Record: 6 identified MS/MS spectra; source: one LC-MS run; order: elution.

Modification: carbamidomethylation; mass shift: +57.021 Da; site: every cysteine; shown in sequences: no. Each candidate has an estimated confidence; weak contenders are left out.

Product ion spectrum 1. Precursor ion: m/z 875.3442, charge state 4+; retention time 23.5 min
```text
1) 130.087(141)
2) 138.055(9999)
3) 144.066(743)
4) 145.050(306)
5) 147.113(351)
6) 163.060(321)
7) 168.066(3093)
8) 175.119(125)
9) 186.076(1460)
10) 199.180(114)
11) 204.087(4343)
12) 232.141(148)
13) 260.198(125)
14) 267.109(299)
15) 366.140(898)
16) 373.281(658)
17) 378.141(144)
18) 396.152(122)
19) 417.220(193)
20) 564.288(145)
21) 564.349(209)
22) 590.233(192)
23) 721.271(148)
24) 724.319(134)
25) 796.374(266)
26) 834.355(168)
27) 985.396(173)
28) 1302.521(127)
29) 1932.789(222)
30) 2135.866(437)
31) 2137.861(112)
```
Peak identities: HexNAc fragment = 138.055; HexNAc fragment = 144.066; HexNAc-2H2O = 168.066; y1 = 175.119; HexNAc-H2O = 186.076; HexNAc = 204.087; y2 = 232.141; b2 = 267.109; HexHexNAc = 366.140; b3-H2O = 378.141; b3 = 396.152; y4 = 417.220; y5 = 564.288; b5 = 590.233; b6 = 721.271; y6 = 724.319; b7 = 834.355; y8 = 985.396; Y0 = 1932.789; Y1 = 2135.866
What it could be:
- HEEGHMLNCTCFGQGR, glycosylated (about 1566 Da of glycan, composition uncertain) | 90%

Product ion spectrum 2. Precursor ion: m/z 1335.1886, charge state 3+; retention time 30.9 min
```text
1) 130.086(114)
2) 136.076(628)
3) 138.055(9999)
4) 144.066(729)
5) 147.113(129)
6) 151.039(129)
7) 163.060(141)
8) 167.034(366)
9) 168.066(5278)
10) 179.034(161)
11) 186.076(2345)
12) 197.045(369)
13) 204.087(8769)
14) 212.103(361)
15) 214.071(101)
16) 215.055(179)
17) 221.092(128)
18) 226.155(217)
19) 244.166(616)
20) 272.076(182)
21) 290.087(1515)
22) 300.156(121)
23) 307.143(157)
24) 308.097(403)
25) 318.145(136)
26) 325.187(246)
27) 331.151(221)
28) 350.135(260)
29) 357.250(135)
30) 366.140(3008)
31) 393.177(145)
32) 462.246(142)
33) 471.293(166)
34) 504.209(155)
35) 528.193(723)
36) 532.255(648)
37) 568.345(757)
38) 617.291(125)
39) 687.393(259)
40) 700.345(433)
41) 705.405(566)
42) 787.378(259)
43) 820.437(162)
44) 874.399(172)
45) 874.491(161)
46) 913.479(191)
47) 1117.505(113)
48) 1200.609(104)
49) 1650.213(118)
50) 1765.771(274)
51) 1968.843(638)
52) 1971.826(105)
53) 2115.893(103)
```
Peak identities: y1-NH3 = 130.086; HexNAc fragment = 138.055; HexNAc fragment = 144.066; y1 = 147.113; HexNAc-2H2O = 168.066; HexNAc-H2O = 186.076; HexNAc = 204.087; NeuGc-H2O = 290.087; y2 = 307.143; NeuGc = 308.097; HexHexNAc = 366.140; Hex2HexNAc = 528.193; y4 = 532.255; y6 = 700.345; y7 = 787.378; y10 = 1117.505; Y0 = 1765.771; Y1 = 1968.843
What it could be:
- LSCN(+2236.76)SSGWSSPAPQCK at M+1 | 90%
Formula: C156H248N28O89S2
Matched intensity: 81%
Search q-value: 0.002
Species: Equus caballus

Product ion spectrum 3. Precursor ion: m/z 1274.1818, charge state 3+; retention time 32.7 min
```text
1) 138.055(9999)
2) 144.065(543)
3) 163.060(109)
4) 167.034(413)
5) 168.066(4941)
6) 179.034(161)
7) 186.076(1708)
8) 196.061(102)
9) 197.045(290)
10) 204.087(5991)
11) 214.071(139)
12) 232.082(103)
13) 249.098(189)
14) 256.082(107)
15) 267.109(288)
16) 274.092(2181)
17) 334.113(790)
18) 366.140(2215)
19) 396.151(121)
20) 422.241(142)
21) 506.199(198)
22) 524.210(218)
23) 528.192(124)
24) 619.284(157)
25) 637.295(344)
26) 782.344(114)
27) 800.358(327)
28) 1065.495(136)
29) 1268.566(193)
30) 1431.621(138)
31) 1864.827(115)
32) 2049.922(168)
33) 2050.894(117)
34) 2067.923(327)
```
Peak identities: HexNAc fragment = 138.055; HexNAc fragment = 144.065; HexNAc-2H2O = 168.066; HexNAc-H2O = 186.076; HexNAc = 204.087; b2-H2O = 249.098; b2 = 267.109; HexHexNAc = 366.140; b3 = 396.151; y3 = 422.241; b5-H2O = 506.199; b5 = 524.210; Hex2HexNAc = 528.192; b6-H2O = 619.284; b6 = 637.295; b7-H2O = 782.344; b7 = 800.358; y9 = 1065.495; Y0 = 1864.827; Y1 = 2067.923
What it could be:
- EHEGAIYPDNTTDFQK carrying about 1956 Da of N-glycan of unsettled composition | 90%

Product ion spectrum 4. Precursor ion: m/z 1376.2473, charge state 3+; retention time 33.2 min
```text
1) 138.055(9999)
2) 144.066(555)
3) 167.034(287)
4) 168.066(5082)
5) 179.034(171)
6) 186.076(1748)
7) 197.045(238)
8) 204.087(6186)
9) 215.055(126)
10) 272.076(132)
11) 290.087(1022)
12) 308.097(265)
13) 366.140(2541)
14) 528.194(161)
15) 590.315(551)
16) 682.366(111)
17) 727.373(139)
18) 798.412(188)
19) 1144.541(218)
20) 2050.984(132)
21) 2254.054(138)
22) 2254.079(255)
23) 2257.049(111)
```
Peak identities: HexNAc fragment = 138.055; HexNAc fragment = 144.066; HexNAc-2H2O = 168.066; HexNAc-H2O = 186.076; HexNAc = 204.087; NeuGc-H2O = 290.087; NeuGc = 308.097; HexHexNAc = 366.140; Hex2HexNAc = 528.194; y6 = 590.315; y7 = 727.373; y8 = 798.412; y11 = 1144.541; Y0 = 2050.984; Y1 = 2254.054
What it could be:
- SSLN(+2074.71)QTYICSVAHPASSTK at M+1 | 90%
Formula: C164H265N31O89S
Matched intensity: 95%
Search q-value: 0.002
Species: Equus caballus

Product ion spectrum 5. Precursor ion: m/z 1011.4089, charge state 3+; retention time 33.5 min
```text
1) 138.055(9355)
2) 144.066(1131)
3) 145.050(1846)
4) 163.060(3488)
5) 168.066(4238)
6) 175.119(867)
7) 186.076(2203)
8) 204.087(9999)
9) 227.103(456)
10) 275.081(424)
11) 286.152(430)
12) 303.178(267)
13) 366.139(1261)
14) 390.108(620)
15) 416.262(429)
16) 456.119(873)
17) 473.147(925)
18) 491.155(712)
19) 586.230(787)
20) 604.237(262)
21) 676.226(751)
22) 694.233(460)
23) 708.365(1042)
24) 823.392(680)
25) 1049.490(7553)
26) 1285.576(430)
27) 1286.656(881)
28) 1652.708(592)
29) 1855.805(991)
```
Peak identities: HexNAc fragment = 138.055; HexNAc fragment = 144.066; HexNAc-2H2O = 168.066; y1 = 175.119; HexNAc-H2O = 186.076; HexNAc = 204.087; int PE = 227.103; b2 = 275.081; y2-NH3 = 286.152; y2 = 303.178; HexHexNAc = 366.139; b3 = 390.108; y3 = 416.262; b4-H2O = 473.147; b4 = 491.155; b5-H2O = 586.230; b5 = 604.237; y5 = 708.365; y6 = 823.392; y8 = 1049.490; Y0 = 1652.708; Y1 = 1855.805
What it could be:
- CN(+1378.48)DTIPEDYEIQR at M+1 | 90%
Formula: C120H191N21O67S
Matched intensity: 84%
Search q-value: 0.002
Species: Equus caballus

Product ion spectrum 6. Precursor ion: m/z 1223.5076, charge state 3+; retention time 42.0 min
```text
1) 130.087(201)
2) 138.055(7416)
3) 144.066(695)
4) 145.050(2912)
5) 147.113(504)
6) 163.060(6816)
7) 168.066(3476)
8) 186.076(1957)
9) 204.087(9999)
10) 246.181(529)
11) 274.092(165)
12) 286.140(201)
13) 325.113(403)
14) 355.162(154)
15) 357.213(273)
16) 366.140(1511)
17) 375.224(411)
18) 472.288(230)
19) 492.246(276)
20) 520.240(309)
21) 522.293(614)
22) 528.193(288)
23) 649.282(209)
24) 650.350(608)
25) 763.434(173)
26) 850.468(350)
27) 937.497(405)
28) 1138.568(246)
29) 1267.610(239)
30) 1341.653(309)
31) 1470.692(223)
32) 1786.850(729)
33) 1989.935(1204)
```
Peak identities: y1-NH3 = 130.087; HexNAc fragment = 138.055; HexNAc fragment = 144.066; y1 = 147.113; HexNAc-2H2O = 168.066; HexNAc-H2O = 186.076; HexNAc = 204.087; y2 = 246.181; NeuAc-H2O = 274.092; int DGL = 286.140; y3-H2O = 357.213; HexHexNAc = 366.140; y3 = 375.224; a5 = 492.246; b5 = 520.240; y4 = 522.293; Hex2HexNAc = 528.193; b6 = 649.282; y5 = 650.350; y6 = 763.434; y7 = 850.468; y8 = 937.497; y10 = 1138.568; y11 = 1267.610; Y0 = 1786.850; Y1 = 1989.935
What it could be:
- FSDGLESNSSIQFEVK, glycosylated (about 1882 Da of glycan, composition uncertain) | 90%

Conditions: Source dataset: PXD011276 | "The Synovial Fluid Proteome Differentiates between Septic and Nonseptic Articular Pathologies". The biological source of the sample is Equus caballus. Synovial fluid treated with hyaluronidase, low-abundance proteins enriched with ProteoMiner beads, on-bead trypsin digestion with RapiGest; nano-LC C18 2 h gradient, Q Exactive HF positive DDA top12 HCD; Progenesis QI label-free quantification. Conditions of this sample: material: synovial fluid; health: osteochondrosis; extract: ProteoMiner low-abundance protein enrichment, on-bead tryptic digest. Digest: trypsin.